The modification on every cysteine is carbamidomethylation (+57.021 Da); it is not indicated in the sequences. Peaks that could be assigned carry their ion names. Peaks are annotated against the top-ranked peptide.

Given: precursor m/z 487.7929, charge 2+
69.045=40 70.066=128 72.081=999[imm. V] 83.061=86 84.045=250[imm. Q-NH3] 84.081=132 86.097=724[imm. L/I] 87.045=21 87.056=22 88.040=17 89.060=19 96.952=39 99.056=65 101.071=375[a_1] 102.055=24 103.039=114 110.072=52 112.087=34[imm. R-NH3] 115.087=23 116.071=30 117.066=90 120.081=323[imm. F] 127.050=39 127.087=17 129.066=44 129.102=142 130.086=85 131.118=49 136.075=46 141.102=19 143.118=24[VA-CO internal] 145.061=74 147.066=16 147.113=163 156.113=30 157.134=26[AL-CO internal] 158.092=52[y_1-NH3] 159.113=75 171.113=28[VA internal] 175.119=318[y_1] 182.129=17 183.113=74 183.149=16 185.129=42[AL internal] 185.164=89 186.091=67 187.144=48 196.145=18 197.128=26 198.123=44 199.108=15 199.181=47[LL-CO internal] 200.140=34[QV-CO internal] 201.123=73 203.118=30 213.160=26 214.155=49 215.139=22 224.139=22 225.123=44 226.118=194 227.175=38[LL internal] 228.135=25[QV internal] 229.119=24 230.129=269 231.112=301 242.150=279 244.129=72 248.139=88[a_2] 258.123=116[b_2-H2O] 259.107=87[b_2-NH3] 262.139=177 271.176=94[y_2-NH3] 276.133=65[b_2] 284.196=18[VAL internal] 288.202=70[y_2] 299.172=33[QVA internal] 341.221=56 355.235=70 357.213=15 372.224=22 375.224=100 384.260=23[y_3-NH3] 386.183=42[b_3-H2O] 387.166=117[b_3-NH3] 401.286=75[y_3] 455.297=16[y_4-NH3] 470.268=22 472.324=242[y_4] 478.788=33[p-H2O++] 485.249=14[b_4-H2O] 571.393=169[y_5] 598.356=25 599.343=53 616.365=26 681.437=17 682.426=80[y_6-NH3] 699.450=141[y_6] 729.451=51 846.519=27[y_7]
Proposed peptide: QFQVALLR
Match confidence: near certain
Modifications: none
Precursor error: +0.4 ppm
Intensity explained: 54%
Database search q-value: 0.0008
Neutral mass: 973.571 Da

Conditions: Cleaved with trypsin. Fragmented by HCD.